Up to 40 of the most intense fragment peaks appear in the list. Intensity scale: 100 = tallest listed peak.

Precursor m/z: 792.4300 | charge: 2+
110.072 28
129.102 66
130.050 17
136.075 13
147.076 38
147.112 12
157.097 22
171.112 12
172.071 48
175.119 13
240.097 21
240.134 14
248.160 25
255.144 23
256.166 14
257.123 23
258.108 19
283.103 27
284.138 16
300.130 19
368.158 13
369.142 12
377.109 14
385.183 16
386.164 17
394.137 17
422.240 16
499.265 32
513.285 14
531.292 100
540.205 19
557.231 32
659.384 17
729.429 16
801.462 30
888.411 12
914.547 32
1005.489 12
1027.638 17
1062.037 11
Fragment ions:
147.11,y1 +K
248.16,y2 +T
531.29,y4 +PW
659.38,y5 +K
801.46,y7 +AA
914.55,y8 +L
1027.64,y9 +I
172.07,b1 +(carb)-Q
300.13,b2 +Q
557.23,b4 +QE
129.10,y1-H2O
513.29,y4-H2O
283.10,b2-NH3
540.21,b4-NH3
240.10,internal-QE-H2O
256.17,internal-LAA
257.12,internal-QQ
258.11,internal-QE
284.14,internal-PW
368.16,internal-QQE-H2O
386.16,internal-QQE
Peptide call: (carb)-QQQEILAAKPWTK
P(correct): 99%
PTMs: carbamylation on the N-terminus; Elemental formula: C71H114N20O21; Monoisotopic mass: 1582.8467 Da; Protein: COP9 signalosome complex subunit 5 (COPS5, Q92905); Position in protein: 35-47; Taxon: Homo sapiens

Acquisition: Sample source (organism): Homo sapiens. Experimental condition: material: lung tissue; clinical group: lung squamous cell carcinoma tumor; method: label-free LC-MS/MS, Q Exactive, basic reversed-phase fractionation; fraction: bRPLC fraction 07. Protease used: trypsin. Fragmentation by HCD.